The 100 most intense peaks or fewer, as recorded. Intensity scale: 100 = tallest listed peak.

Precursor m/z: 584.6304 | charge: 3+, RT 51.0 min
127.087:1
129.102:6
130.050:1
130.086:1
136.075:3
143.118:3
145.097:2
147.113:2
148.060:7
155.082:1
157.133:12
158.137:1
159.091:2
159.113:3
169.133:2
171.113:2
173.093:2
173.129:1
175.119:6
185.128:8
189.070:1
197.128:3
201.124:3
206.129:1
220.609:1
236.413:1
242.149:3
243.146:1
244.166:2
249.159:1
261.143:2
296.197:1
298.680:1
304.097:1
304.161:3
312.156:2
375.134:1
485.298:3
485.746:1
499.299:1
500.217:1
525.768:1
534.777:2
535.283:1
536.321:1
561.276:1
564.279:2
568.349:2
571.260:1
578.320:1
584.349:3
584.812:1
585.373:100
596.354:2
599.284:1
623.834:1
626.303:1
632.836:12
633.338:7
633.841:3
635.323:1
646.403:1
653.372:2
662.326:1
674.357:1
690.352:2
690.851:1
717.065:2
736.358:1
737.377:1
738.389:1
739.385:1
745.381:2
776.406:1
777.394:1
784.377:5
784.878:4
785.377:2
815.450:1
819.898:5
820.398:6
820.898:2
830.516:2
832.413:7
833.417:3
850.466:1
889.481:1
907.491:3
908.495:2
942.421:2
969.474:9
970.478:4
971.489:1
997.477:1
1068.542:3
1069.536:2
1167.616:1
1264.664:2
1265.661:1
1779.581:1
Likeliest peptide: IAGMDPVVHSALQEER
P(correct): 0.99
Modifications: none; Elemental formula: C74H122N22O25S; Calculated mass: 1750.8672 Da; Intensity explained: 40%; Cleavages seen: 12 of 15; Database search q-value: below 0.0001; Protein match: 4'-phosphopantetheine phosphatase (PANK4, Q9NVE7); Species: Homo sapiens
Ion assignments:
175.119 → y1
304.161 → y2
745.381 → y6
832.413 → y7
969.474 → y8
1068.542 → y9
534.777 → y9^2
1167.616 → y10
1264.664 → y11
632.836 → y11^2
690.352 → y12^2
784.377 → y14^2
819.898 → y15^2
185.128 → b2
242.149 → b3
525.768 → y9-18^2
623.834 → y11-18^2
157.133 → a2
169.133 → int PV-28
189.070 → int GM
197.128 → int PV
296.197 → int PVV
304.097 → int GMD
312.156 → int DPV
375.134 → int AGMD
158.137 → a2 13C
535.283 → y9^2 13C
633.338 → y11^2 13C
633.841 → y11^2 13C2
690.851 → y12^2 13C
784.878 → y14^2 13C
785.377 → y14^2 13C2
820.398 → y15^2 13C
820.898 → y15^2 13C2
833.417 → y7 13C
970.478 → y8 13C
971.489 → y8 13C2
1069.536 → y9 13C
1265.661 → y11 13C

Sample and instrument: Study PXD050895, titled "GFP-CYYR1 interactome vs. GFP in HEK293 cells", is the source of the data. Sample origin: Homo sapiens. Proteolysis was carried out with trypsin. Instrument: Q Exactive HF-X (fragmentation by HCD).